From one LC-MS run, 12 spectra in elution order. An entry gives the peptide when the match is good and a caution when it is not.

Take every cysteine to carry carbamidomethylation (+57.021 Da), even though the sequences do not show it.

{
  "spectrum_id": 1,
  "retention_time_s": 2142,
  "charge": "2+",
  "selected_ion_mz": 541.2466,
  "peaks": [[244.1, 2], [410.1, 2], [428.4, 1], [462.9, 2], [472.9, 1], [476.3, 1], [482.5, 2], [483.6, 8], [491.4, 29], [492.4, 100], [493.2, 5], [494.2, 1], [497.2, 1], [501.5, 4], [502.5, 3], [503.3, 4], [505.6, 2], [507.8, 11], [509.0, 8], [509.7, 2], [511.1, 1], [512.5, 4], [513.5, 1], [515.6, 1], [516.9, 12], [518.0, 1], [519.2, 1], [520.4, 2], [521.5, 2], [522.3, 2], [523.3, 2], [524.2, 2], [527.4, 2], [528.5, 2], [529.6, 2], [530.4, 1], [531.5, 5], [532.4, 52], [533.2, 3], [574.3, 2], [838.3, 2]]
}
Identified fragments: y4 503.3, b4-H3PO4 410.1, precursor-H3PO4^2 492.4, precursor-H2O^2 532.4
Best candidate: RSPS(+79.97)APVCK - probable, 85%; else anything else - unlikely, 15%
Backbone bonds with an ion: 1 of 8

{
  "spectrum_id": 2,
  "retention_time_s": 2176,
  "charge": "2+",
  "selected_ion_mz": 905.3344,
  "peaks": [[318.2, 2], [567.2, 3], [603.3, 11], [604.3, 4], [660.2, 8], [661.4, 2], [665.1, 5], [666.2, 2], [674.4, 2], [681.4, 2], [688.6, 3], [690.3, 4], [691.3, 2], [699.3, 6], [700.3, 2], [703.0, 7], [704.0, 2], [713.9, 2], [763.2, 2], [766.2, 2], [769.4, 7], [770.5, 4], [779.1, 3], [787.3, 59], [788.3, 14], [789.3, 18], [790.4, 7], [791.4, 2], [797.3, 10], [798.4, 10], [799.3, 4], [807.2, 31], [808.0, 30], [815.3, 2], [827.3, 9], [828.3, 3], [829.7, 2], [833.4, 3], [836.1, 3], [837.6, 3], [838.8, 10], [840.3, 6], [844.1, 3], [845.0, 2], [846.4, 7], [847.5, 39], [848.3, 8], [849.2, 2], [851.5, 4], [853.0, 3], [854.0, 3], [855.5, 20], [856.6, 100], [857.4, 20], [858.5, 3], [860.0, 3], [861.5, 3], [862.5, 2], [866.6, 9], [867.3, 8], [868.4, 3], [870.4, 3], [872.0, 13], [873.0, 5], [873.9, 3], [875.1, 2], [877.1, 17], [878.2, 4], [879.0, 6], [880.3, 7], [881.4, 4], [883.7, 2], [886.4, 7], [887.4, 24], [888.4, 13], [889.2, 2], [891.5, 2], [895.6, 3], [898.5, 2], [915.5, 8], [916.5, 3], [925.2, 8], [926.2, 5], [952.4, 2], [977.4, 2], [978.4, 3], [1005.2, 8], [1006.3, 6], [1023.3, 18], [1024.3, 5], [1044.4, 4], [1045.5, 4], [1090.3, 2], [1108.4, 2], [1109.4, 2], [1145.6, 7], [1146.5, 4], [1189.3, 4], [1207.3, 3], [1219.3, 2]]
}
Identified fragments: y4 318.2, y7 603.3, y8 690.3, y9 787.3, y10 915.5, y11 1044.4, y12 1145.6, b5 665.1, b6 766.2, b8 1023.3, b10 1207.3, y9-H2O 769.4, b5-H3PO4 567.2, b7-H3PO4 797.3, b7-H2O 877.1, b8-H3PO4 925.2, b8-H2O 1005.2, b10-H3PO4 1109.4, b10-H2O 1189.3, a7 867.3, precursor-H3PO4^2 856.6, y7 iso1 604.3, b5 iso1 666.2, y8 iso1 691.3, y9-H2O iso1 770.5, y9 iso1 788.3, y10 iso1 916.5, b8-H3PO4 iso1 926.2, b8 iso1 1024.3, y12 iso1 1146.5
Best candidate: S(+79.97)QS(+79.97)SDTEQPSPTSGGGK - possible, 50%; else S(+79.97)QSS(+79.97)DTEQPSPTSGGGK - unlikely, 25%; else SQS(+79.97)S(+79.97)DTEQPSPTSGGGK - unlikely, 20%
The fragments leave the site open.

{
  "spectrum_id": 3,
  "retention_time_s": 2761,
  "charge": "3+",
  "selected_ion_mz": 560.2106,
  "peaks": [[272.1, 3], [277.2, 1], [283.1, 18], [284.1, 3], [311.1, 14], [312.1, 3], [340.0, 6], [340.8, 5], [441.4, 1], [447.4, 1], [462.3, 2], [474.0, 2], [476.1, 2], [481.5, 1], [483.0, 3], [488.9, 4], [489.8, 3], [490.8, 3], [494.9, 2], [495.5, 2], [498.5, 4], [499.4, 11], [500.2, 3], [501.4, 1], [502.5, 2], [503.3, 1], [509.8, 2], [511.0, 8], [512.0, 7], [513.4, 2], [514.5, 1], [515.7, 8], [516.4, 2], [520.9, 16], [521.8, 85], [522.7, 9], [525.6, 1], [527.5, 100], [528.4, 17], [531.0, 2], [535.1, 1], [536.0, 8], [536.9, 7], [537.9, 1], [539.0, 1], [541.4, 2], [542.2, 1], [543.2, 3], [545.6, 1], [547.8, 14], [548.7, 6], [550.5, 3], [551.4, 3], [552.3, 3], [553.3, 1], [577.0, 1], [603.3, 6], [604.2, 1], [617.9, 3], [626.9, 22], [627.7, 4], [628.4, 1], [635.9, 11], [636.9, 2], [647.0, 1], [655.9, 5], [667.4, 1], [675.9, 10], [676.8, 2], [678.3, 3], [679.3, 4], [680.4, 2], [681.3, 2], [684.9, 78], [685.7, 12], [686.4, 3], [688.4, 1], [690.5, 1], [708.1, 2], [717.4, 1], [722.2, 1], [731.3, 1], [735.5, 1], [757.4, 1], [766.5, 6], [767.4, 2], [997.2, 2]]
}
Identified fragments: y12^2 684.9, b2 311.1, y10-H3PO4^2 511.0, y12-H3PO4^2 635.9, y12-H2O^2 675.9, b4-H2O 543.2, a2 283.1, precursor-H3PO4^3 527.5
Best candidate: FYYSS(+79.97)GSSS(+79.97)PTHAK - unlikely, 30%; else FYYS(+79.97)SGSSS(+79.97)PTHAK - unlikely, 25%; else FYYSSGS(+79.97)SS(+79.97)PTHAK - unlikely, 10%; else FYYSSGSS(+79.97)S(+79.97)PTHAK - unlikely, 5%; else anything else - unlikely, 30%
The fragments leave the site open.

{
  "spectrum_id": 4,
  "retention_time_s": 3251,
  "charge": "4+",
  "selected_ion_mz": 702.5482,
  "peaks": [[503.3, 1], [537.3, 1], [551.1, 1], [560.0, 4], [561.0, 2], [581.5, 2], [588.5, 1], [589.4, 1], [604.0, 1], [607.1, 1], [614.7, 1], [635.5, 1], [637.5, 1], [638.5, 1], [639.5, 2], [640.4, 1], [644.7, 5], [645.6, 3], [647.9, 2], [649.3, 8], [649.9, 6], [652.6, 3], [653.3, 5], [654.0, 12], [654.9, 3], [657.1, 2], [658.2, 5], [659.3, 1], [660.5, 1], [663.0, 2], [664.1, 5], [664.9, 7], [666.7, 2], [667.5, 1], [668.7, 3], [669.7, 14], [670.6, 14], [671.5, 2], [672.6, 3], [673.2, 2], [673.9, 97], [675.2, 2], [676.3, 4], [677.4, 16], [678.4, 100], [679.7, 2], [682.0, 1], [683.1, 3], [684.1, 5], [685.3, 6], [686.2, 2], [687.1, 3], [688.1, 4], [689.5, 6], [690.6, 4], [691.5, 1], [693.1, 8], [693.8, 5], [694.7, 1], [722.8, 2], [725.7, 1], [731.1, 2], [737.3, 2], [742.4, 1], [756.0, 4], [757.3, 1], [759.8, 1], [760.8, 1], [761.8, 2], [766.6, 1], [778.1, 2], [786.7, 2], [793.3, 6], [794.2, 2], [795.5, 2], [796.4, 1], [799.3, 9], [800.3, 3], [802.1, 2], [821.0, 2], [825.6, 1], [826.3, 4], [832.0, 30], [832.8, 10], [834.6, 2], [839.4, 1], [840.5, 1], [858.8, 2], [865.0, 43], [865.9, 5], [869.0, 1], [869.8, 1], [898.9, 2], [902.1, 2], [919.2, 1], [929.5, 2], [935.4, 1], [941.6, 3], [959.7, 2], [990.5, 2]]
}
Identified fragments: y11^2 673.9, b11-H2O^2 654.0, y13^2 or y20-H2O^3 799.3, precursor-H3PO4^4 678.4
Best candidate: NT(+79.97)VDLVNTHHLHSSS(+79.97)DDEDDRLK - unlikely, 25%; else NT(+79.97)VDLVNTHHLHSS(+79.97)SDDEDDRLK - unlikely, 20%; else NT(+79.97)VDLVNTHHLHS(+79.97)SSDDEDDRLK - unlikely, 15%; else NTVDLVNTHHLHS(+79.97)SS(+79.97)DDEDDRLK - unlikely, 5%; else anything else - unlikely, 35%
The fragments leave the site open.

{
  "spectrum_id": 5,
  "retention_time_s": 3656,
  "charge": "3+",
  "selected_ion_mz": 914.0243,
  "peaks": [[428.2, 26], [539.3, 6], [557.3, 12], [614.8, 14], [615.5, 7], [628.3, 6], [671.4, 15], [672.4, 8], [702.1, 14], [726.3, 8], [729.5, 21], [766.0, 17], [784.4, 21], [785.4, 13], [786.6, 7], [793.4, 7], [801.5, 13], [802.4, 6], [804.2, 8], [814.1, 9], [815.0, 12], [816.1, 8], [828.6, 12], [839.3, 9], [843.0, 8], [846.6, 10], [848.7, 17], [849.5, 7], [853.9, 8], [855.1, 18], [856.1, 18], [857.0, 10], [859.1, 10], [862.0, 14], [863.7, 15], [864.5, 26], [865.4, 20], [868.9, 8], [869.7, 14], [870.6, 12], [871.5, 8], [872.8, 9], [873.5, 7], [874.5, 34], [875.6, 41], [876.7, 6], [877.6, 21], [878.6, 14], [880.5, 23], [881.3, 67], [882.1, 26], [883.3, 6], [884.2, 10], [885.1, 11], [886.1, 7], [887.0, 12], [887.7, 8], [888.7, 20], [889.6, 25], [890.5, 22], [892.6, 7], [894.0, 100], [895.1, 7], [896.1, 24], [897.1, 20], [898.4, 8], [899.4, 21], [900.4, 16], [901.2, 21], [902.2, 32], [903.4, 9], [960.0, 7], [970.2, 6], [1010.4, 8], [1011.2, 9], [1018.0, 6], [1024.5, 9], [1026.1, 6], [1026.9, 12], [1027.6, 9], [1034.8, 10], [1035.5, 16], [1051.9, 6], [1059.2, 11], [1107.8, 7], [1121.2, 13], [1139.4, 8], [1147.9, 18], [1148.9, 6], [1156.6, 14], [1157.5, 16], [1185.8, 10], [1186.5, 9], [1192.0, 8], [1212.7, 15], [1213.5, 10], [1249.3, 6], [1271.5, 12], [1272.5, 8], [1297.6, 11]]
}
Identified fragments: y4 428.2, y5 557.3, y6 671.4, y7 784.4, y8 899.4, y9 1027.6, y10 1156.6, y11 1271.5, y12^2 702.1, y13^2 766.0, y14^2 801.5, y15^2 859.1, y17^2 960.0, b17^2 1035.5, y5-H2O 539.3, b19-H3PO4^2 1107.8, precursor-H3PO4^3 881.3, y6 iso1 672.4, y7 iso1 785.4, y11 iso1 1272.5
Best candidate: EKS(+79.97)S(+79.97)DDTTDAQMDEQDLNEPLAK - likely, 65%; else EKSS(+79.97)DDTT(+79.97)DAQMDEQDLNEPLAK - unlikely, 10%; else EKS(+79.97)SDDTT(+79.97)DAQMDEQDLNEPLAK - unlikely, 5%; else EKSS(+79.97)DDT(+79.97)TDAQMDEQDLNEPLAK - unlikely, 5%
The fragments leave the site open.

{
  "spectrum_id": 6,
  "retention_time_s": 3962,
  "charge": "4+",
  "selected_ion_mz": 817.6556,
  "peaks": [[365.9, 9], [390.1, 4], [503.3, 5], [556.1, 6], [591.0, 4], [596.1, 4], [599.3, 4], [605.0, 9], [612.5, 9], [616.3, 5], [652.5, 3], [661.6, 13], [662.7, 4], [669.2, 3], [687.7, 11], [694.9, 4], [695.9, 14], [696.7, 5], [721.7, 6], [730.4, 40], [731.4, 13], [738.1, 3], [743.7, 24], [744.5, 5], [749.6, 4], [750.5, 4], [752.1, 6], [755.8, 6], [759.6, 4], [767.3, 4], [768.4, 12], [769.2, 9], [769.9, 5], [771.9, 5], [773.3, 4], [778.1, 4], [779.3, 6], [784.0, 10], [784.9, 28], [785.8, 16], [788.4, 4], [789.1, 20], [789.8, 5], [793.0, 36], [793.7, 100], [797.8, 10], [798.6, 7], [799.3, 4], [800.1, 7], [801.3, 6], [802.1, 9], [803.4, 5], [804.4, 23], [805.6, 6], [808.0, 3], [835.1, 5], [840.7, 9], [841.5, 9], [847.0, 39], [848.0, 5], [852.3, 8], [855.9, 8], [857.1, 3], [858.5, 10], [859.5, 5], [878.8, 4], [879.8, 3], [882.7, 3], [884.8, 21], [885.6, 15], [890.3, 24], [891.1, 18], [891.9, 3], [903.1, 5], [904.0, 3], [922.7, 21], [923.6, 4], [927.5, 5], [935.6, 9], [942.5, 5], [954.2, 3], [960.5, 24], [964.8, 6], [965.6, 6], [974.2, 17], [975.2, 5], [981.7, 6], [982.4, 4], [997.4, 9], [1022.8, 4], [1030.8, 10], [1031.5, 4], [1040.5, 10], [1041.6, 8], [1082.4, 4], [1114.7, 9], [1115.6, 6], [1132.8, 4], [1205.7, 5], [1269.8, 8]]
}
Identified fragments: y7 730.4, y7^2 365.9, y8 858.5, y14^2 778.1, y17^2 974.2, y18^2 1030.8, y18^3 687.7, y20^2 1114.7, y20^3 743.7, y24^3 922.7, y25^3 960.5, b3 390.1, b4 503.3, b10^2 605.0, b15^2 935.6, b21^2 1269.8, b21^3 847.0, b8-H3PO4 942.5, b11-H3PO4^2 612.5, b12-H3PO4^2 695.9, b11^2 or b17-H3PO4^3 661.6, b7-H2O or y8-NH3 841.5, b8 or b17^2 1040.5, precursor-H3PO4^4 793.0, y7 iso1 731.4
Best candidate: M(+15.99)NQLLSRT(+79.97)PALS(+79.97)PQRPLTTQQPQSGTLK - possible, 55%; else M(+15.99)NQLLS(+79.97)RTPALS(+79.97)PQRPLTTQQPQSGTLK - possible, 40%
The fragments leave the site open.

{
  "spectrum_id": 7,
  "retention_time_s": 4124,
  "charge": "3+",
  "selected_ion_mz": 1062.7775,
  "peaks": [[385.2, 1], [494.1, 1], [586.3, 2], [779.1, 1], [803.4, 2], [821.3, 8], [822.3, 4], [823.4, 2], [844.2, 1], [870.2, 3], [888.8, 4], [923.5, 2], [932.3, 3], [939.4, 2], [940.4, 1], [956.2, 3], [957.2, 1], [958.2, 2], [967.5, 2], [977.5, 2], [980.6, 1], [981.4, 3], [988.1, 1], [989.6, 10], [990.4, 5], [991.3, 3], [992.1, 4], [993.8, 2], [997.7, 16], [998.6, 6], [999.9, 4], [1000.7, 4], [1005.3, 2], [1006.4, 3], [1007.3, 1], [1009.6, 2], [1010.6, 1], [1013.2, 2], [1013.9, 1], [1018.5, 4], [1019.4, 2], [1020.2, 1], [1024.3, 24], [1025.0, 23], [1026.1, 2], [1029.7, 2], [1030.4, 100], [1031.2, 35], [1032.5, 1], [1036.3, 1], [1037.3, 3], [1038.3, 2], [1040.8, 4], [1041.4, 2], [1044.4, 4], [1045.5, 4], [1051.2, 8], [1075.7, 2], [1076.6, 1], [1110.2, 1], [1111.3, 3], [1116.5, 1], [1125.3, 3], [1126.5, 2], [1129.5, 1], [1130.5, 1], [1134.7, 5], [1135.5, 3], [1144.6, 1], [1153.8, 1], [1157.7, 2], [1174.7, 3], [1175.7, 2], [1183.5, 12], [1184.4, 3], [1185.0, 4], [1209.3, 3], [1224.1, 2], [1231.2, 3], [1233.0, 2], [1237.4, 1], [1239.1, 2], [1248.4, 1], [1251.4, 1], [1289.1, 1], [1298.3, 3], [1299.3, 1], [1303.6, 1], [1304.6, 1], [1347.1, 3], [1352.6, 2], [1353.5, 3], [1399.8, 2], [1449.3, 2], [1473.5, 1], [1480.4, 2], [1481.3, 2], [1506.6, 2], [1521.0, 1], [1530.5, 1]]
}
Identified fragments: y7 870.2, y8 1037.3, y10 1209.3, y18^2 1006.4, y22^2 1183.5, y23^2 1233.0, y25^2 1347.1, b7 821.3, b21^2 1075.7, y10-H3PO4 1111.3, y25-H3PO4^2 1298.3, b7-H2O 803.4, b26-H3PO4^2 1352.6, b19^2 or b9 989.6, y18-H2O^2 or y18-NH3^2 997.7, precursor-H3PO4^3 1030.4, b7 iso1 822.3, y8 iso1 1038.3
Best candidate: KYSDVEVPASVTGHSFASDGDS(+79.97)GTCS(+79.97)PLR - likely, 70%; else KYSDVEVPASVTGHSFASDGDSGT(+79.97)CS(+79.97)PLR - unlikely, 10%; else KYSDVEVPASVTGHSFASDGDS(+79.97)GT(+79.97)CSPLR - unlikely, 5%
The fragments leave the site open.

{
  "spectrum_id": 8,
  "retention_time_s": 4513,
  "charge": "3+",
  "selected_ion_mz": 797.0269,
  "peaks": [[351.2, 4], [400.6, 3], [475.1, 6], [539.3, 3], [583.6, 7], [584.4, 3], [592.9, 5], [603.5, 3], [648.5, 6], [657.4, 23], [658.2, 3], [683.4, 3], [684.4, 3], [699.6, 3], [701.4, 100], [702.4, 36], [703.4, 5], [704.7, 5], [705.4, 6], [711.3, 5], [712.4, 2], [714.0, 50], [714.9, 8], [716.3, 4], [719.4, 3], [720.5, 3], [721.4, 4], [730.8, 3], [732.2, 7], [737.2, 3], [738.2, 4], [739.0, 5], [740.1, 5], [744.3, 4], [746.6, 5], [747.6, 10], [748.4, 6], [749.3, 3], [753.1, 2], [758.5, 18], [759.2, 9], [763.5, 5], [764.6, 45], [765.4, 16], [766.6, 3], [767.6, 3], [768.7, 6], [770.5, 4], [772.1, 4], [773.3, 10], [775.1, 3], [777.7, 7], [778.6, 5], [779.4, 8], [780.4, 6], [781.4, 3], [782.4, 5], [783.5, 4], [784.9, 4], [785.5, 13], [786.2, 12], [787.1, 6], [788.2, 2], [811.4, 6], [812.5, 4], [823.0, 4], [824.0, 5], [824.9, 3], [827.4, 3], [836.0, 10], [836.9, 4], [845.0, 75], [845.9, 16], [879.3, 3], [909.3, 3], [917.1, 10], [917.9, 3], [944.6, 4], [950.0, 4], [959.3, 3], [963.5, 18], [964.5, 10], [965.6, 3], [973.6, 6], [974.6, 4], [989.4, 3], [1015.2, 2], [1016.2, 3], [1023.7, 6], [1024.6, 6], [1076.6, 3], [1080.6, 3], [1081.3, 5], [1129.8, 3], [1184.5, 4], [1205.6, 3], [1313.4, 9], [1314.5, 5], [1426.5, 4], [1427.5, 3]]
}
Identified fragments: y4 475.1, y6 701.4, y8 963.5, y9 1076.6, y10 1205.6, b6 711.3, b11 1184.5, b12 1313.4, b12^2 657.4, b13 1426.5, b13^2 714.0, b15^2 845.0, b14-H2O^2 786.2, b15-H2O^2 836.0, precursor-H3PO4^3 764.6, y6 iso1 702.4, b6 iso1 712.4, y8 iso1 964.5, b12 iso1 1314.5, b13 iso1 1427.5
Best candidate: QNS(+79.97)ATESADSIEIYVPEAQTR - likely, 65%; else QNSAT(+79.97)ESADSIEIYVPEAQTR - unlikely, 25%
The fragments leave the site open.

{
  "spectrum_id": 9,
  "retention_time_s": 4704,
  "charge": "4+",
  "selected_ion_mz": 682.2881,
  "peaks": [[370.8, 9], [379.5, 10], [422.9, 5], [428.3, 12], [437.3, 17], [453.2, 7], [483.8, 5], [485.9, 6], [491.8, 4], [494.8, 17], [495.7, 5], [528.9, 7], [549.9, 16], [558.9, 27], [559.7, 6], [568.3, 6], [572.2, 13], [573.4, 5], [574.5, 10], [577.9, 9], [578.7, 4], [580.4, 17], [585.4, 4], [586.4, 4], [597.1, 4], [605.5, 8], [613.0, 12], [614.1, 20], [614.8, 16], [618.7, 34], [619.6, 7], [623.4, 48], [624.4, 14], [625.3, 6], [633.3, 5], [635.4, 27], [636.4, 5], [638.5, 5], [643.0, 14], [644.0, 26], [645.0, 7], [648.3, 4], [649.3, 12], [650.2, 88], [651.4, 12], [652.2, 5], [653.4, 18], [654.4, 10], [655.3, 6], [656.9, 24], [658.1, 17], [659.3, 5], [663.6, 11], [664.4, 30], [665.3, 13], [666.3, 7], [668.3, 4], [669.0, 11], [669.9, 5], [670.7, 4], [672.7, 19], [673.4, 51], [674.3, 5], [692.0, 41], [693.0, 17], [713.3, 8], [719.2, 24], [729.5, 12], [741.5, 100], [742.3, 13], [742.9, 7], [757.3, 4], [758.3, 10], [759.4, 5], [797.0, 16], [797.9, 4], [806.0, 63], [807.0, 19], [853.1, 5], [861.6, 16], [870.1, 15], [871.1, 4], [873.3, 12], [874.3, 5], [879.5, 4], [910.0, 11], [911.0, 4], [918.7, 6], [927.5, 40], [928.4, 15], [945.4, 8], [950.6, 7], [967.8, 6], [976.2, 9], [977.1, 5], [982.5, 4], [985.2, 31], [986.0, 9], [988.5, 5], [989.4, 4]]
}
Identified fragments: y9^2 577.9, y11^2 692.0, y12^2 741.5, y13^2 806.0, y14^2 870.1, y15^2 927.5, y15^3 618.7, y16^2 985.2, b6 572.2, b7 758.3, b8 873.3, b8^2 437.3, b9 988.5, b10^2 558.9, b11^2 623.4, b13^2 729.5, b9^2 or y12^3 494.8, b6 iso1 573.4, b7 iso1 759.4, b8 iso1 874.3
Best candidate: GRADGDWDDQEVLDYFS(+79.97)DKESAK - possible, 40%; else GRADGDWDDQEVLDY(+79.97)FSDKESAK - unlikely, 30%; else GRADGDWDDQEVLDYFSDKES(+79.97)AK - unlikely, 30%
The fragments leave the site open.

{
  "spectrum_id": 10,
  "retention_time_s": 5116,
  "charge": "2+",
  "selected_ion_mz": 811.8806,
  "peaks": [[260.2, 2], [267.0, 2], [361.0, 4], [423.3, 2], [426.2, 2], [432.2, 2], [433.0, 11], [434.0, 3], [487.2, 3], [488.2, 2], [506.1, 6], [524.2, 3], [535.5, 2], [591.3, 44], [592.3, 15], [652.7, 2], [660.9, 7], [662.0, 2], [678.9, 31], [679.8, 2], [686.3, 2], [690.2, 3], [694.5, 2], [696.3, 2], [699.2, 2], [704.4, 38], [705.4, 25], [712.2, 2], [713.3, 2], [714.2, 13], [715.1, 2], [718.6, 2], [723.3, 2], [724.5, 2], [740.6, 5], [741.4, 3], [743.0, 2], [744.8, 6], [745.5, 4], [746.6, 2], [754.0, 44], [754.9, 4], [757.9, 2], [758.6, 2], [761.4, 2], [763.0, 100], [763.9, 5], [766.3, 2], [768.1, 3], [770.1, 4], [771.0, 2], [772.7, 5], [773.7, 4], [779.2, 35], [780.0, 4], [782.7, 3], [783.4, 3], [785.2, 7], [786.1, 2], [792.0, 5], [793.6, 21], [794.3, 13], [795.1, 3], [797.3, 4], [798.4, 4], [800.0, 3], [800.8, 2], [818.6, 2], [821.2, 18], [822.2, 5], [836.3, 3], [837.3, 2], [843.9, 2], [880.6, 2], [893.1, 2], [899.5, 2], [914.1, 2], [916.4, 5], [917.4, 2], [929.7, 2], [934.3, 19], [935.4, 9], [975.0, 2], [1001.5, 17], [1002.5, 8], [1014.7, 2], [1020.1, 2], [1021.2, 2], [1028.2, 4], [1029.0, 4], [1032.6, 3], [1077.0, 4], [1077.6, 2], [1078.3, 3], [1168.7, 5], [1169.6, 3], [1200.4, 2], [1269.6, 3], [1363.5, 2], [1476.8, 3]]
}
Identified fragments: y3 423.3, y5 591.3, y6 704.4, y9 1001.5, y10 1168.7, y11 1269.6, y12^2 678.9, b9 1032.6, b11 1200.4, b12 1363.5, b13 1476.8, b5-H3PO4 524.2, b8-H3PO4 821.2, b9-H3PO4 934.3, precursor-H3PO4^2 763.0, y5 iso1 592.3, b8-H3PO4 iso1 822.2, b9-H3PO4 iso1 935.4, y9 iso1 1002.5, y10 iso1 1169.6
Best candidate: S(+79.97)VSTS(+79.97)PSILPAYLK - probable, 85%; else SVS(+79.97)TS(+79.97)PSILPAYLK - unlikely, 5%
The fragments leave the site open.
Backbone bonds with an ion: 9 of 13

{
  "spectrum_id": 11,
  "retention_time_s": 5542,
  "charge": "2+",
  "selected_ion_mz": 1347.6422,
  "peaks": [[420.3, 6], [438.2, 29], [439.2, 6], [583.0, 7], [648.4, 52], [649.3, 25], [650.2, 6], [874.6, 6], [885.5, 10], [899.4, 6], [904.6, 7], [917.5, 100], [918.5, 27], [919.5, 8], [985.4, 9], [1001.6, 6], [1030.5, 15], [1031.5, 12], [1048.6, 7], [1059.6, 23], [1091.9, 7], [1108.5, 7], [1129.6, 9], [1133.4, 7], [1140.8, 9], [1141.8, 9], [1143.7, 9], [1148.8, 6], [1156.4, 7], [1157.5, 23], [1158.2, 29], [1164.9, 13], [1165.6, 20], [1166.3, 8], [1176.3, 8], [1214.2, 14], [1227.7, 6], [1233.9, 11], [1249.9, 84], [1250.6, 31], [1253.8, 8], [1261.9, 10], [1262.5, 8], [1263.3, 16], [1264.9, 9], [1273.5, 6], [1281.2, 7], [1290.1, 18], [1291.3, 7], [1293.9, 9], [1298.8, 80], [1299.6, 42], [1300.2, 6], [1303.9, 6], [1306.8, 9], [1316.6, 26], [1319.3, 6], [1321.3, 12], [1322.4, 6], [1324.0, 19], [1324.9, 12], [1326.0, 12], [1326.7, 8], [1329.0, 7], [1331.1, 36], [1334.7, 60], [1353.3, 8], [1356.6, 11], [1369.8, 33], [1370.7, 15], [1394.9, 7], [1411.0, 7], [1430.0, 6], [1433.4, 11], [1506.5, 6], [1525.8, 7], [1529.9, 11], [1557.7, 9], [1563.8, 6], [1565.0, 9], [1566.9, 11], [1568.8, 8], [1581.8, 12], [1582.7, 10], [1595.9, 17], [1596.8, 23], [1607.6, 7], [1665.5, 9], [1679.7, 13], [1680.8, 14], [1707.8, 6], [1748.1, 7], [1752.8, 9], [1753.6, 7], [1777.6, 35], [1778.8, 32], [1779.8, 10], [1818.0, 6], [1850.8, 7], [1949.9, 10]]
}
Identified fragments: y4 438.2, y6 648.4, y9 917.5, y10 1030.5, y11 1143.7, y13 1369.8, y15 1595.9, y21^2 1157.5, y22^2 1214.2, y23^2 1262.5, y24^2 1319.3, b16 1777.6, y4-H2O 420.3, y9-H2O 899.4, y21-H3PO4^2 1108.5, b10-H3PO4 1001.6, b12-H3PO4 1227.7, b16-H3PO4 1679.7, precursor-H3PO4^2 1298.8, y4 iso1 439.2, y6 iso1 649.3, y9 iso1 918.5, y10 iso1 1031.5, y13 iso1 1370.7, b16-H3PO4 iso1 1680.8, b16 iso1 1778.8
Best candidate: GIPLPTGDT(+79.97)S(+79.97)PEPELLPGDPLPPPK - possible, 60%; else GIPLPT(+79.97)GDTS(+79.97)PEPELLPGDPLPPPK - unlikely, 30%; else GIPLPT(+79.97)GDT(+79.97)SPEPELLPGDPLPPPK - unlikely, 5%
The fragments leave the site open.

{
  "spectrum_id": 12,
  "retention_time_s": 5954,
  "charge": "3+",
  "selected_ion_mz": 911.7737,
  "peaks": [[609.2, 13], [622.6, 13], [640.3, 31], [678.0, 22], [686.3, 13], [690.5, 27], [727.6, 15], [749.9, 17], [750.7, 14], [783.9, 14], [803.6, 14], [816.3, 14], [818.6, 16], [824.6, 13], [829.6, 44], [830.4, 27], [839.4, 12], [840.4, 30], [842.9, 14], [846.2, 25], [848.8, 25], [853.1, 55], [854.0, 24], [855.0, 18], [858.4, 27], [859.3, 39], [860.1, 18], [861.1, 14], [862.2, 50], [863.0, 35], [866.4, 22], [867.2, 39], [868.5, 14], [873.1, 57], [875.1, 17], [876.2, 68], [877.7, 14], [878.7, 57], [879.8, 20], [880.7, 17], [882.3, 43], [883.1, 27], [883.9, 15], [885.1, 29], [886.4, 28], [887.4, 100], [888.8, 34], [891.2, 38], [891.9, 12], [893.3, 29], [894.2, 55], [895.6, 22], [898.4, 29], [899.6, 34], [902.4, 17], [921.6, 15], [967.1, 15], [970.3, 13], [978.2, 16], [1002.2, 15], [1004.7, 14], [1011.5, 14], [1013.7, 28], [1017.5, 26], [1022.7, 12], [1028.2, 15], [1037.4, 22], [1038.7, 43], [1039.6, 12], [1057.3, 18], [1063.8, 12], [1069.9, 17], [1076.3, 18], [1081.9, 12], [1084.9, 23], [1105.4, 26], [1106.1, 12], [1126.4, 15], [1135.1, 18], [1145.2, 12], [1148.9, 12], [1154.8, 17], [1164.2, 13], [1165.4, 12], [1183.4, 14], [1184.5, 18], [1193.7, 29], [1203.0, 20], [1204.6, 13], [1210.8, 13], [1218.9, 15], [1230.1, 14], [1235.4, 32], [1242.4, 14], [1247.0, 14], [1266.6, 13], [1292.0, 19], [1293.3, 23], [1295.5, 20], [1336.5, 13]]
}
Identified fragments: y7 686.3, y8 853.1, y10 1037.4, y12 1235.4, y13 1336.5, b7 640.3, b10 921.6, b15^2 749.9, b24^2 1193.7, y8 iso1 854.0
Best candidate: GPDTGLVPLAYVTLTPTPSS(+79.97)PPGSSQN - likely, 70%; else GPDTGLVPLAYVTLTPTPS(+79.97)SPPGSSQN - unlikely, 5%; else PGDTGLVPLAYVTLTPT(+79.97)PSSPPGSSQN - unlikely, 5%; else anything else - unlikely, 20%

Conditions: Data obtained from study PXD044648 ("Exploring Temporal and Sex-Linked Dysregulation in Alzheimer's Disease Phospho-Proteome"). The analysed material came from Mus musculus. Global hippocampal phosphoproteome profiling of the 5XFAD familial Alzheimer's disease mouse model versus wild-type mice across three ages (three, six and nine months) with equal numbers of males and females. These runs belong to the nine-month time point. Sample details: material: hippocampus; time: 9 months of age; extract: TiO2-enriched phosphopeptides. Protease used: trypsin. Note that the data were acquired on LTQ Orbitrap Elite with CID fragmentation. Fragment masses are of low resolution, good to about 0.5 m/z.